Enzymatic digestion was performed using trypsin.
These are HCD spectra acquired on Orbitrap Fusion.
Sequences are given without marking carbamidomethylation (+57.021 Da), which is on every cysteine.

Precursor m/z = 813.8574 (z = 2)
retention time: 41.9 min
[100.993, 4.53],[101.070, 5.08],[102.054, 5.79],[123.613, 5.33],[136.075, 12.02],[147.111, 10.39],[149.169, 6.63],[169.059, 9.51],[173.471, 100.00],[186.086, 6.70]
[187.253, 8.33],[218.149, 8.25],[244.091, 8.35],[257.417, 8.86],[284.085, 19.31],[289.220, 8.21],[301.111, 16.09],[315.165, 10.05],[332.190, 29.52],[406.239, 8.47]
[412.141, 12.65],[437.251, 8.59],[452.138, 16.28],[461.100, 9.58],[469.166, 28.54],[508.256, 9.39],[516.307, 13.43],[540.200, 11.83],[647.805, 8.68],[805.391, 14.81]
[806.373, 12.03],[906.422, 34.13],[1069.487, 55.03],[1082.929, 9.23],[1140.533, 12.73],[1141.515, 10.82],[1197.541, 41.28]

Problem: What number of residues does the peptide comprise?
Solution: It contains 15 residues.

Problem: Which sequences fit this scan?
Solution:
* EGDQGAYTCEAINAK - 99%

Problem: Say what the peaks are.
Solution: y(1) (147.111) | y(2) (218.149) | y(3) (332.190) | y(5) (516.307) | y(7) (805.391) | y(8) (906.422) | y(9) (1069.487) | y(10) (1140.533) | y(11) (1197.541) | y(3)-NH3 (315.165) | b(2)-H2O (169.059) | b(3)-H2O (284.085) | b(4)-H2O (412.141) | b(5)-H2O (469.166) | b(6)-H2O (540.200) | a(1) (102.054) | internal-QG (186.086) | internal-DQ (244.091) | internal-GDQ (301.111) | immonium Q (101.070) | immonium Y (136.075)

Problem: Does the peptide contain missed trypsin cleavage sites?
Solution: No.